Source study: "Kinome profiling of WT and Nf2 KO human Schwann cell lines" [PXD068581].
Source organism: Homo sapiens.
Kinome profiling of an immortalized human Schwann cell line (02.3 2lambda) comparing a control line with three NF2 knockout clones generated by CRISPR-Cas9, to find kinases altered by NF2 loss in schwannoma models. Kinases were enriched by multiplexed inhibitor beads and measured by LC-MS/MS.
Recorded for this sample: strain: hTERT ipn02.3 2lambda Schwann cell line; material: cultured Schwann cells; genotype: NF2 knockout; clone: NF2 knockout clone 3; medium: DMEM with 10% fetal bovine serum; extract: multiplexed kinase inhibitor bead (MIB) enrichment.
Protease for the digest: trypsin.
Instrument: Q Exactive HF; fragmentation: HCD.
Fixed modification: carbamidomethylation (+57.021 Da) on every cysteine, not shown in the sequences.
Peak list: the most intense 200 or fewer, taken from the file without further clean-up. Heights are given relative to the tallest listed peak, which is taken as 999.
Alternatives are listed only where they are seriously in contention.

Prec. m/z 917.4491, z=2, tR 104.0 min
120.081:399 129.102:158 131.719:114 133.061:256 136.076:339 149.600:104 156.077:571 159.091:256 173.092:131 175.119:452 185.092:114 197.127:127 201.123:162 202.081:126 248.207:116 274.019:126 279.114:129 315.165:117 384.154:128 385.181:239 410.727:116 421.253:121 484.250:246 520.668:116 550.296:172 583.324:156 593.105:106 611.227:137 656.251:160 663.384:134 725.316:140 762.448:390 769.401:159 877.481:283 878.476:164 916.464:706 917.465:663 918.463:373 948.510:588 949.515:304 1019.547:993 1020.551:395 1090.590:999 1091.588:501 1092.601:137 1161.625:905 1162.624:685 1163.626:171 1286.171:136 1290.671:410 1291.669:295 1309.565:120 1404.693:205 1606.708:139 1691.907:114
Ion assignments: immonium F at 120.081; y1 at 175.119; b2 at 201.123; y3 at 421.253; y4 at 550.296; b6-NH3 at 656.251; y5 at 663.384; y6 at 762.448; y7 at 877.481; y7 M+1 at 878.476; y8 at 948.510; y8 M+1 at 949.515; y9 at 1019.547; y9 M+1 at 1020.551; y10 at 1090.590; y10 M+1 at 1091.588; y10 M+2 at 1092.601; y11 at 1161.625; y11 M+1 at 1162.624; y11 M+2 at 1163.626; y12 at 1290.671; y12 M+1 at 1291.669; y13 at 1404.693
Proposed sequence: LSDNNEAAAADVLEFVR, 99%
PTMs: none
Chemical formula: C78H124N22O29
Error: -3.7 ppm
Intensity explained: 58%
Cleavages seen: 13 of 16
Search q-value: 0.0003
Protein: Coatomer subunit beta (COPB1, P53618)
Residues: 409-425
Precursor neutral mass: 1832.884 Da
Residues the ladder does not order: L1-S2, D3-N4, F15-V16